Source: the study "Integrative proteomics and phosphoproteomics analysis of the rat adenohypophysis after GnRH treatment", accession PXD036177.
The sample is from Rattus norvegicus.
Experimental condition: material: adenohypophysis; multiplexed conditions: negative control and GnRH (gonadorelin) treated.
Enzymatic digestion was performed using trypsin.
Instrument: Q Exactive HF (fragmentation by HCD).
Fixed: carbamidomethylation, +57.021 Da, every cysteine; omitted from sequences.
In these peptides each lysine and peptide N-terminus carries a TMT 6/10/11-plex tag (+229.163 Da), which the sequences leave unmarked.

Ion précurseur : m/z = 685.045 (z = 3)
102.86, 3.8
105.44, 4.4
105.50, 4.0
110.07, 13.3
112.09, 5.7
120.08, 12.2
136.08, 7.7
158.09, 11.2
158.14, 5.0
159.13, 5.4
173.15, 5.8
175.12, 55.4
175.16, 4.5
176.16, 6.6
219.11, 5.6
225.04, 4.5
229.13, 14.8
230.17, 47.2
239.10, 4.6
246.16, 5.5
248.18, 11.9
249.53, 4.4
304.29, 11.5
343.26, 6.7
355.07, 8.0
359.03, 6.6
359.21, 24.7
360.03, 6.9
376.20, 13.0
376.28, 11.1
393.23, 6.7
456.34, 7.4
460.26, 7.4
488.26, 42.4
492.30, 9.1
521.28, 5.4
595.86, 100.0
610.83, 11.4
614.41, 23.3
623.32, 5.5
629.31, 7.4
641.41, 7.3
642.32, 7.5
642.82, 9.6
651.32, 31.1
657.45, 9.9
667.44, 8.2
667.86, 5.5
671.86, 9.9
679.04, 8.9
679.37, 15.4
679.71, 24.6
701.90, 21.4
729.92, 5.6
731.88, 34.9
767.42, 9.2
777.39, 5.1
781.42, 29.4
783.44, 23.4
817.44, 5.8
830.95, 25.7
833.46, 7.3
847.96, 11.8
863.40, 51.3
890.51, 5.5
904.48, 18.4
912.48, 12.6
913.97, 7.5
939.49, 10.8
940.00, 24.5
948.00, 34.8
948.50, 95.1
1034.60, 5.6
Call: EEYPDKNQVVFAR
Match probability: 0.99
Chemical formula: C87[13C]8H147N21[15N]2O27; Matched intensity: 63%; Cleavages seen: 11 of 12; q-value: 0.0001; From protein: Endoplasmic reticulum resident protein 44 (Erp44, A6KJF6); Protein positions: 77-89; Taxon: Rattus norvegicus; Stretches of unproven order: P4-D5
Ion assignments: 112.09 is imm. R-NH3, 120.08 is imm. F, 136.08 is imm. Y, 158.09 is y1-NH3, 175.12 is y1, 219.11 is int FA, 229.13 is y2-NH3, 230.17 is intact tag, 246.16 is y2, 359.21 is b1, 376.20 is y3-NH3, 393.23 is y3, 460.26 is a2, 488.26 is b2, 492.30 is y4, 595.86 is y8^2, 610.83 is b6^2, 623.32 is a3, 651.32 is b3, 667.86 is b7^2, 679.04 is precursor-H2O^3, 679.37 is precursor-NH3^3, 679.71 is precursor-NH3^3 iso1, 701.90 is y10^2, 731.88 is b8^2, 781.42 is b9^2, 783.44 is y11^2, 830.95 is b10^2, 833.46 is y7, 847.96 is y12^2, 863.40 is b5, 904.48 is b11^2, 940.00 is b12^2